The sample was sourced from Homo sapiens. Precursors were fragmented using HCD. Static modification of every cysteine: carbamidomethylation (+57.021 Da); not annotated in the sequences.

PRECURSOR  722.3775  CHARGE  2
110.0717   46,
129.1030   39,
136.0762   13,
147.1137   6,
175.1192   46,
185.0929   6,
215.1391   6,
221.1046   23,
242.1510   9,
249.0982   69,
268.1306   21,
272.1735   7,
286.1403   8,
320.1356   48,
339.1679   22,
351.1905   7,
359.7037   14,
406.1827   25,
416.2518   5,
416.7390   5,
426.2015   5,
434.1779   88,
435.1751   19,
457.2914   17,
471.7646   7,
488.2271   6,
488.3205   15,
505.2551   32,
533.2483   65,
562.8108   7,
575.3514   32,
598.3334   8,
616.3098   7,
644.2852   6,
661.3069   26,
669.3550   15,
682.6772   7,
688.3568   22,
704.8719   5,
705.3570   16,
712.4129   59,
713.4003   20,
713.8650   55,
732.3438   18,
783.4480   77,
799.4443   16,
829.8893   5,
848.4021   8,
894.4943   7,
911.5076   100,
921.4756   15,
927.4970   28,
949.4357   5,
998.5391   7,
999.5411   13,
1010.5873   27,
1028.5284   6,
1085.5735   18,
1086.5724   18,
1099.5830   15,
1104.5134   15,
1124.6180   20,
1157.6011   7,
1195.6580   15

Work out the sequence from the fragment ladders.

Neutral mass 1442.740 Da (precursor m/z 722.3775, 2+).

For the y series, read from the C-terminus and start from water plus a proton (19.018):
y1 175.1192: +156.1014 = R
y? 488.3205: +313.2013 = a stretch of undetermined residues
y? 575.3514: +87.0309 = S
y? 712.4129: +137.0615 = H
y? 783.4480: +71.0351 = A
y? 911.5076: +128.0596 = Q
y? 1124.6180: +213.1104 = perhaps G + R, or N + V (order unknown)
y? 1195.6580: +71.0400 = A
Going from the last y ion to the whole peptide (MH+): 248.09 = perhaps M(+15.99) + T (order unknown)

b-ion series, N-terminus onward, starting at 1.007 (a proton):
b2 249.0982: +248.0909 = perhaps M(+15.99) + T (order unknown)
b3 320.1356: +71.0374 = A
b4 434.1779: +114.0423 = N
b5 533.2483: +99.0704 = V
b6 661.3069: +128.0586 = Q
b7 732.3438: +71.0369 = A

Partial sequence: [248.0909 Da]ANVQAHS[313.2013 Da]R.

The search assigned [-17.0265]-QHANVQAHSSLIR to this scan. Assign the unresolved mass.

Gap 248.0909 -> [-17.0265]-QH (248.091)
Gap 313.2013 -> SLI (313.200)
Calculated mass 1442.738 Da; observed 1442.740 Da.

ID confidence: 99%
Fragment ions:
immonium H: 110.07
y1: 175.12
a2: 221.10
b2: 249.10
b3: 320.14
a4: 406.18
b8-H2O^2+: 426.20
b4: 434.18
y4: 488.32
a5: 505.26
b5: 533.25
y10^2+: 562.81
y5: 575.35
y11^2+: 598.33
b6-NH3: 644.29
b6: 661.31
y6: 712.41
p-NH3^2+: 713.87
b7: 732.34
y7: 783.45
y8: 911.51
y10: 1124.62
y11: 1195.66